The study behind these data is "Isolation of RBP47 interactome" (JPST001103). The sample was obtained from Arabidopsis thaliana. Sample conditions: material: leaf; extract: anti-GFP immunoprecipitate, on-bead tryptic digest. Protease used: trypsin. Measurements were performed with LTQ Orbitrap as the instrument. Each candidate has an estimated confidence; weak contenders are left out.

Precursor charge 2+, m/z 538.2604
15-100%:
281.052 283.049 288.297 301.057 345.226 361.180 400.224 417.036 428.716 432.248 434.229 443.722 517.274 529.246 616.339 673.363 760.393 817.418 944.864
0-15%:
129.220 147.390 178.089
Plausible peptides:
1. SGGGGSGVGDVAR, 0.99
Chemical formula: C41H70N16O18 | Precursor mass error: +0.8 ppm | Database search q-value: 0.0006 | Precursor neutral mass: 1074.506 Da
Ion assignments: y3 = 345.226, y10-H2O++ = 428.716, y5 = 517.274, y6 = 616.339, y7 = 673.363, y8 = 760.393, y9 = 817.418